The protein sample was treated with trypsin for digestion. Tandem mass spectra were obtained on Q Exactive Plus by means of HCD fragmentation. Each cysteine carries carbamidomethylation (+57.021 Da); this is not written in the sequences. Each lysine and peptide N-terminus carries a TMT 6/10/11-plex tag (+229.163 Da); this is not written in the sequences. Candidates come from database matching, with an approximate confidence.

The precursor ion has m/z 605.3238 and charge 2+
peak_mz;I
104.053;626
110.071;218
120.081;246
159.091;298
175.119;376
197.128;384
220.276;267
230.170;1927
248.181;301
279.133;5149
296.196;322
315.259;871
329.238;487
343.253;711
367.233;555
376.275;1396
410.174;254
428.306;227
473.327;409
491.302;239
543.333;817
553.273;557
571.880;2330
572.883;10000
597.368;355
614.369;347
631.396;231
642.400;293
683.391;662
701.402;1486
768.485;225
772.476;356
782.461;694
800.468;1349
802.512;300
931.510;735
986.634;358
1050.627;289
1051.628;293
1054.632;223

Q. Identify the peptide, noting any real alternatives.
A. VVDASVMPY [almost certain]

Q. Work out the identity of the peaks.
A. y2 279.133 | y3 410.174 | b1 329.238 | b2 428.306 | b3 543.333 | b4 614.369 | b5 701.402 | b6 800.468 | b7 931.510 | b5-H2O 683.391 | b6-H2O 782.461 | a6 772.476 | immonium M 104.053 | cleaved tag 230.170

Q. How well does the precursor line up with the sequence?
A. Since the calculated m/z is 605.3230, the error works out to +1.4 ppm.